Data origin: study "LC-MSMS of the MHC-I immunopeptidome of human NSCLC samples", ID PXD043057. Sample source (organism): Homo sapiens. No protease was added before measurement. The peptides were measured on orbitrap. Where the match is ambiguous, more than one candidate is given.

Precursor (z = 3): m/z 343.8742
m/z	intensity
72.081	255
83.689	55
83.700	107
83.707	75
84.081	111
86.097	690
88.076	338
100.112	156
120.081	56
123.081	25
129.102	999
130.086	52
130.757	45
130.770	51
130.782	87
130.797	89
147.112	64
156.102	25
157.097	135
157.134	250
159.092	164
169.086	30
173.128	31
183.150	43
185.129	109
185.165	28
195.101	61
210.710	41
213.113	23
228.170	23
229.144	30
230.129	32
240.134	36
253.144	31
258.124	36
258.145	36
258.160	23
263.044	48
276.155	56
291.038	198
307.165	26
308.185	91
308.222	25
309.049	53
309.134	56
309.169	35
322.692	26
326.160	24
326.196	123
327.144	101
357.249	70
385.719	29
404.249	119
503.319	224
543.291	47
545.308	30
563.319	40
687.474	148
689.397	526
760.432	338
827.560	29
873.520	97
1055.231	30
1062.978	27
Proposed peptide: GVLAWVKEK (99%)
Mods: none; Calculated mass: 1028.6019 Da; Error: -1.1 ppm; Bonds covered: 7 of 8; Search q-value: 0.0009; Source protein: Interleukin-32 (IL32, P24001); Protein positions: 171-179; Order taken from the database: G1-V2
Interpreted peaks: 72.081 is immonium V | 84.081 is immonium K-NH3 | 86.097 is immonium L/I | 129.102 is a2 | 130.086 is y1-NH3 | 147.112 is y1 | 157.097 is b2 | 157.134 is int LA-CO | 159.092 is immonium W | 185.129 is int LA | 228.170 is int VK | 230.129 is int AW-CO | 258.124 is int AW | 258.145 is y2-H2O | 276.155 is y2 | 404.249 is y3 | 503.319 is y4 | 543.291 is int WVKE | 689.397 is y5 | 760.432 is y6 | 873.520 is y7